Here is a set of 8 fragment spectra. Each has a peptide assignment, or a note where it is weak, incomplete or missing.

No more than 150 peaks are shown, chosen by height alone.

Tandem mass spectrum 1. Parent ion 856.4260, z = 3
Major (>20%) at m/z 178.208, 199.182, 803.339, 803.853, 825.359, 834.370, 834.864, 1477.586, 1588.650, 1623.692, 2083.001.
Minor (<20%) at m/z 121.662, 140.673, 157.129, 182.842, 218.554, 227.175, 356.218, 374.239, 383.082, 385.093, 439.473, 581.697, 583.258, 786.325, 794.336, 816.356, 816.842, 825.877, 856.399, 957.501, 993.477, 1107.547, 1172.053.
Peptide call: LIEEPIVAAYC[Carbamidomethyl]VTEPGAGSDVAGVK + a sodium ion in place of a proton (+21.982 Da) (site open) (confidence 40%)
Measured neutral mass: 2566.256 Da
Ions assigned:
* 374.239 = y4
* 957.501 = y11
* 816.356 = y16²⁺
* 993.477 = y20²⁺
* 2083.001 = y21 +P
* 227.175 = b2 +LI
* 356.218 = b3 +E
* 199.182 = a2

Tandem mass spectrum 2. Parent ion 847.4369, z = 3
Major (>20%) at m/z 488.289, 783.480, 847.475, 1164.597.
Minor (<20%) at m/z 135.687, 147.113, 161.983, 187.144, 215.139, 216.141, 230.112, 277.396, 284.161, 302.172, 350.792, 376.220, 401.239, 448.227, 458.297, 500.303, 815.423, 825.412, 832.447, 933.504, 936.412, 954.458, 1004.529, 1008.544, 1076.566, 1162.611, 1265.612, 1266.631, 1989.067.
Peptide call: STLVVAEHNNEALSAATQNTLSAAK (confidence 90%)
Molecular formula: C106H178N32O40 | Monoisotopic mass: 2539.2878 Da | Matched intensity: 25% | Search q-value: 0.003 | From protein: Electron transfer flavoprotein subunit alpha (LOC113501681, A0A7E5WDD3) | Protein positions: 20-44 | Measured neutral mass: 2539.289 Da | Peptide ends: one end was not made by the enzyme
Ions assigned:
* 147.113 = y1 +K
* 376.220 = y4 +SAA
* 832.447 = y8
* 933.504 = y9 +T
* 1004.529 = y10 +A
* 1162.611 = y12 +SA
* 302.172 = b3 +STL
* 401.239 = b4 +V
* 500.303 = b5 +V
* 1265.612 = b12
* 815.423 = y8-NH3
* 284.161 = b3-H2O
* 230.112 = int SAA

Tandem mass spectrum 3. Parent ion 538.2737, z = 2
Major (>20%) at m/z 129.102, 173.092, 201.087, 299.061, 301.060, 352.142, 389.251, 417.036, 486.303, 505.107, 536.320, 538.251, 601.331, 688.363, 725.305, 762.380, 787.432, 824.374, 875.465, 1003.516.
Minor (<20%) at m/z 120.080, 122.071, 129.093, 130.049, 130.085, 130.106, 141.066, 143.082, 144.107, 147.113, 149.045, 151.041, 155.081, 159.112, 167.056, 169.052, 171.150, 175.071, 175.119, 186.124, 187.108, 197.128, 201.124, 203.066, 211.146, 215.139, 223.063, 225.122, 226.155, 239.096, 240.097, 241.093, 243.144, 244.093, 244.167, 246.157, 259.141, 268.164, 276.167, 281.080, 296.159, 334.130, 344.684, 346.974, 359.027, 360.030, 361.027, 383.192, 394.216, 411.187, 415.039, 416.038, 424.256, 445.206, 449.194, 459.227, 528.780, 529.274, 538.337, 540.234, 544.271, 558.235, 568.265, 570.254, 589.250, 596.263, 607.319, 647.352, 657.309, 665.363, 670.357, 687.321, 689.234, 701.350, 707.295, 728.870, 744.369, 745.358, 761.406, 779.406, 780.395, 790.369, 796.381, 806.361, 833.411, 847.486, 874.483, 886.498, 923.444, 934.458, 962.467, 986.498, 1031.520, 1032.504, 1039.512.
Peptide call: AELN[Ammonia-loss]EFLTR (confidence 75%)
Measured neutral mass: 1074.533 Da
Ions assigned:
* 175.119 = y1 +R
* 276.167 = y2 +T
* 389.251 = y3 +L
* 536.320 = y4 +F
* 665.363 = y5 +E
* 762.380 = y6 +N[Ammonia-loss]
* 875.465 = y7 +L
* 201.087 = b2 +AE
* 411.187 = b4 +LN[Ammonia-loss]
* 540.234 = b5 +E
* 259.141 = y2-NH3
* 647.352 = y5-H2O
* 744.369 = y6-H2O
* 745.358 = y6-NH3
* 986.498 = y8-H2O
* 296.159 = b3-H2O
* 173.092 = a2
* 383.192 = a4
* 529.274 = parent-H2O²⁺
* 120.080 = Imm-F

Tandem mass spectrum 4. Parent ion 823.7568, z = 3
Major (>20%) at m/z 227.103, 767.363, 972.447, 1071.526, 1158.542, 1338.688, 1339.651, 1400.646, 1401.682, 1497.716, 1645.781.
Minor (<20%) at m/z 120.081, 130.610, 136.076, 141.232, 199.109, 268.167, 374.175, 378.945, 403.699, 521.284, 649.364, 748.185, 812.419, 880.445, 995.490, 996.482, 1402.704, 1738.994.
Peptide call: SQC[Carbamidomethyl]LVQLSTLPVAVC[Carbamidomethyl]YGSGLTSK picked at isotope +1 (confidence 60%)
Measured neutral mass: 2468.249 Da (M+1 peak)
Ions assigned:
* 649.364 = y7
* 812.419 = y8 +Y
* 972.447 = y9 +C[Carbamidomethyl]
* 1071.526 = y10 +V
* 1338.688 = y13 +PVA
* 136.076 = Imm-Y

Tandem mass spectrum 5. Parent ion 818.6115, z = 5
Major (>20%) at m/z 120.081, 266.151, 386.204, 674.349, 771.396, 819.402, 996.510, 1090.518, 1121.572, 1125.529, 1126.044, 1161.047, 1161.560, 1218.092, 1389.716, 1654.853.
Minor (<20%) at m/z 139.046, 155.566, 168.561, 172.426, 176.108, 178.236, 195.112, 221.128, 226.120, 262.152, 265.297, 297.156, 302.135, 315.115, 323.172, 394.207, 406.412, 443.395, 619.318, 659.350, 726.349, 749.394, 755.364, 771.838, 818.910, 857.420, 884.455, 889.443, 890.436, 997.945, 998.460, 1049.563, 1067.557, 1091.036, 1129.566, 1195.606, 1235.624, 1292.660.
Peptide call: FTFAEASAALATHHDTHADLAAALPPAPPQAPQPPLSDSR picked at isotope +1 (confidence 90%)
Molecular formula: C182H275N51O57 | Monoisotopic mass: 4087.0188 Da | Matched intensity: 60% | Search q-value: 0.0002 | From protein: Nucleoprotein TPR (LOC113495827, A0A7E5VQQ7) | Protein positions: 2118-2157 | Measured neutral mass: 4088.021 Da (M+1 peak)
Ions assigned:
* 262.152 = y2 +SR
* 674.349 = y6
* 771.396 = y7 +P
* 386.204 = y7²⁺
* 996.510 = y9 +PQ
* 1067.557 = y10 +A
* 1195.606 = y11 +Q
* 1292.660 = y12 +P
* 1389.716 = y13 +P
* 1654.853 = y16 +PPA
* 884.455 = y17²⁺ +L
* 997.945 = b19²⁺
* 1125.529 = b22²⁺ +LAA
* 1161.047 = b23²⁺ +A
* 221.128 = a2
* 195.112 = int PP
* 226.120 = int PQ
* 266.151 = int PPA
* 297.156 = int PQA
* 323.172 = int PPQ
* 394.207 = int APPQ
* 619.318 = int PPQAPQ
* 120.081 = Imm-F

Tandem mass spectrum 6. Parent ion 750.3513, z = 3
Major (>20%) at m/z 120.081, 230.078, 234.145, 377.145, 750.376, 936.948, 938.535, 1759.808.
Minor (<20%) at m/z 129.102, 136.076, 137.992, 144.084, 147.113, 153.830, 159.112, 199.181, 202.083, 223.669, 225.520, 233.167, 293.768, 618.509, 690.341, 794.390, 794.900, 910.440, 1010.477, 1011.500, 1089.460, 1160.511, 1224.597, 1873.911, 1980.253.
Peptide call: NDFLGN[Deamidated]MTTTSRPYISSESK (confidence 85%)
Molecular formula: C95H149N25O36S | Monoisotopic mass: 2248.0318 Da | Matched intensity: 62% | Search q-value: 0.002 | Measured neutral mass: 2248.032 Da
Ions assigned:
* 147.113 = y1 +K
* 234.145 = y2 +S
* 910.440 = y8
* 794.390 = y14²⁺
* 1759.808 = y16 +GN[Deamidated]
* 936.948 = y17²⁺ +L
* 1010.477 = y18²⁺ +F
* 230.078 = b2 +ND
* 377.145 = b3 +F
* 129.102 = y1-H2O
* 202.083 = a2
* 120.081 = Imm-F
* 136.076 = Imm-Y

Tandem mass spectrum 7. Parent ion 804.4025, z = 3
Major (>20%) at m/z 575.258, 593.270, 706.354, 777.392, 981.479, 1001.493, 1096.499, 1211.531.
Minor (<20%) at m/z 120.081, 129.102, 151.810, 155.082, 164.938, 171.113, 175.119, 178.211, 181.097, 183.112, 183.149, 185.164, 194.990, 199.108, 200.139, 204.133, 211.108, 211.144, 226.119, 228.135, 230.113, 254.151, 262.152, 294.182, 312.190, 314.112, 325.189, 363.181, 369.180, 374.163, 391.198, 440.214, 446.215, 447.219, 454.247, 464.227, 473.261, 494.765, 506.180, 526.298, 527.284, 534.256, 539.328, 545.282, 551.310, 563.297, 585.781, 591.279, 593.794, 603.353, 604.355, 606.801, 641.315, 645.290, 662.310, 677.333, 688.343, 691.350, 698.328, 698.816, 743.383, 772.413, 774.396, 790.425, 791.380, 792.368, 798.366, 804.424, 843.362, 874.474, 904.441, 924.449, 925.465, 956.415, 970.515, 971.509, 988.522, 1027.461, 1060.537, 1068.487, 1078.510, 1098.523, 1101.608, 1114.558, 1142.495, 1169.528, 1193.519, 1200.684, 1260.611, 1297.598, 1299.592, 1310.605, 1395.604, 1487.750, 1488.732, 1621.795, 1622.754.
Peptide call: INPQHTVPTLVDDGFAIW[Oxidation]ESR (confidence 90%)
Molecular formula: C108H163N29O34 | Monoisotopic mass: 2410.1917 Da | Matched intensity: 61% | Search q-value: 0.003 | From protein: Glutathione S-transferase 1-1-like isoform X1 (LOC113497009, A0A7E5VV73) | Protein positions: 59-79 | Measured neutral mass: 2410.186 Da
Ions assigned:
* 175.119 = y1 +R
* 262.152 = y2 +S
* 391.198 = y3 +E
* 593.270 = y4 +W[Oxidation]
* 706.354 = y5 +I
* 777.392 = y6 +A
* 924.449 = y7 +F
* 981.479 = y8 +G
* 1096.499 = y9 +D
* 1211.531 = y10 +D
* 1310.605 = y11 +V
* 1621.795 = y14 +PTL
* 228.135 = b2 +IN
* 325.189 = b3 +P
* 691.350 = b6 +QHT
* 790.425 = b7 +V
* 988.522 = b9 +PT
* 494.765 = b9²⁺
* 1101.608 = b10 +L
* 551.310 = b10²⁺
* 1200.684 = b11 +V
* 1487.750 = b14 +DDG
* 374.163 = y3-NH3
* 575.258 = y4-H2O
* 688.343 = y5-H2O
* 1078.510 = y9-H2O
* 1193.519 = y10-H2O
* 211.108 = b2-NH3
* 772.413 = b7-H2O
* 970.515 = b9-H2O
* 200.139 = a2
* 171.113 = int PT-CO
* 181.097 = int PT-H2O
* 199.108 = int PT
* 226.119 = int PQ
* 294.182 = int PTL-H2O
* 312.190 = int PTL
* 363.181 = int PQH
* 464.227 = int PQHT
* 563.297 = int PQHTV
* 641.315 = int PTLVDD
* 120.081 = Imm-F

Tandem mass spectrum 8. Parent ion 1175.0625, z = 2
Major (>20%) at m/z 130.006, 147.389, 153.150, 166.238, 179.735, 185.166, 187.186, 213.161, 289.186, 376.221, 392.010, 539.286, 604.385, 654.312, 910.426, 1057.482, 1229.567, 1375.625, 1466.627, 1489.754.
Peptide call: VIMTSSNAGIFGNFGQAN[Deamidated]YSAAK (confidence 90%)
Molecular formula: C103H157N27O34S | Monoisotopic mass: 2348.1107 Da | Matched intensity: 52% | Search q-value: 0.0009 | Measured neutral mass: 2348.110 Da
Ions assigned:
* 289.186 = y3 +AAK
* 376.221 = y4 +S
* 539.286 = y5 +Y
* 654.312 = y6 +N[Deamidated]
* 910.426 = y9 +GQA
* 1057.482 = y10 +F
* 1375.625 = y13 +FGN
* 213.161 = b2 +VI
* 185.166 = a2

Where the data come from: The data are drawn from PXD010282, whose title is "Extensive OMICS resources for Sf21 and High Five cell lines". Organisms in this study: Spodoptera frugiperda and Trichoplusia ni. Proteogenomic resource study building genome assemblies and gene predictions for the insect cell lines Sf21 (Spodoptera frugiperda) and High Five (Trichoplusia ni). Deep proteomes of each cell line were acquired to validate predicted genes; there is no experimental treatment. Digestion enzyme: trypsin. Note that fragments of known charge are reported as if singly charged.